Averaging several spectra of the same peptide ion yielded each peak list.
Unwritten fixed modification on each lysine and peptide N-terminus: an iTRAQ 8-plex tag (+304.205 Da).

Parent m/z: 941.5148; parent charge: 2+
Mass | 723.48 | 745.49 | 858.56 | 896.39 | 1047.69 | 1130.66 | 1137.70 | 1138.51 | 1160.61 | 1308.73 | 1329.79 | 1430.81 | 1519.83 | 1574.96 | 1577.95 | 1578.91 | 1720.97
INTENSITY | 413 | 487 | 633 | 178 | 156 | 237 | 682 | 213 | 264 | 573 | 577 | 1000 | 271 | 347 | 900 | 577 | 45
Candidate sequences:
* FTGITAELAVPDSTR (0.90)
Mods: only the fixed ones
Chemical formula: C76[13C]7H136N21[15N]O27
Bond coverage: 6 of 14
Protein match: DEAD-box ATP-dependent RNA helicase 38 (RH38, Q93ZG7)
Taxon: Arabidopsis thaliana
Stretches of unproven order: G3-I4, T5-E7, A9-D12, S13-R15
Fragment assignments: 723.48 [b4] | 745.49 [y7] | 858.56 [y8] | 1137.70 [b8] | 1138.51 [b8 M+1] | 1329.79 [y13] | 1430.81 [y14] | 1519.83 [b12]

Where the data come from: The sample comes from Arabidopsis thaliana. Fragmentation used: CID. MS2 resolution: low (0.5 m/z tolerance).